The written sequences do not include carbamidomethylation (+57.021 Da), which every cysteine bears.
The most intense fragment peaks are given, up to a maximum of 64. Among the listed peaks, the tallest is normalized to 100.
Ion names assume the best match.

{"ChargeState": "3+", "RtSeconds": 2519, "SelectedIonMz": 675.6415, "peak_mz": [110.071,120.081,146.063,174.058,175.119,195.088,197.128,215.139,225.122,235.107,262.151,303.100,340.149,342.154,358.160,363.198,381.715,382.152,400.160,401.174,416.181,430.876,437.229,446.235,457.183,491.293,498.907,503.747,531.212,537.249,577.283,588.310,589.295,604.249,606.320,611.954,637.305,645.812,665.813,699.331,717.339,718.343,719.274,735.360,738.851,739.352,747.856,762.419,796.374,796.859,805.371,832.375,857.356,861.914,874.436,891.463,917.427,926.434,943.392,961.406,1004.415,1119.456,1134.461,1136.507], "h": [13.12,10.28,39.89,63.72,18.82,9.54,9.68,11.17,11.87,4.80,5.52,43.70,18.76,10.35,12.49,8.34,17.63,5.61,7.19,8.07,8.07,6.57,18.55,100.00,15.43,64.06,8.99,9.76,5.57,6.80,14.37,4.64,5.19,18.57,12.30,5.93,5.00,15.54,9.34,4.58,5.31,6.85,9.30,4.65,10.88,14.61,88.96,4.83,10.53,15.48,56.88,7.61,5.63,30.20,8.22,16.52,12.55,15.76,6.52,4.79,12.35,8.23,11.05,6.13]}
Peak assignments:
* 175.119 = y1
* 262.151 = y2
* 363.198 = y3
* 491.293 = y4
* 606.320 = y5
* 762.419 = y6
* 381.715 = y6^2+
* 891.463 = y7
* 446.235 = y7^2+
* 503.747 = y8^2+
* 577.283 = y9^2+
* 645.812 = y10^2+
* 747.856 = y12^2+
* 805.371 = y13^2+
* 537.249 = y13^3+
* 861.914 = y14^2+
* 926.434 = y15^2+
* 174.058 = b1
* 303.100 = b2
* 416.181 = b3
* 531.212 = b4
* 1134.461 = b9
* 588.310 = y5-18
* 589.295 = y5-17
* 874.436 = y7-17
* 437.229 = y7-18^2+
* 637.305 = y10-17^2+
* 665.813 = y11-17^2+
* 738.851 = y12-18^2+
* 796.859 = y13-17^2+
* 917.427 = y15-18^2+
* 146.063 = a1
* 195.088 = internal GH
* 340.149 = internal ELD-18
* 342.154 = internal FGH
* 358.160 = internal ELD
* 400.160 = internal HFD
* 457.183 = internal DFGH
* 110.071 = immonium H
* 120.081 = immonium F
* 739.352 = y12-18^2+ 13C
Candidates:
#1 (ac)-MELDFGHFDERDKTSR	almost certain
Theoretical neutral mass: 2023.9058 Da | Bond coverage: 14 of 15 | Order taken from the database: F5-G6

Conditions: The sample analysed here came from Homo sapiens. Cleaved with trypsin. Precursor fragmentation: HCD.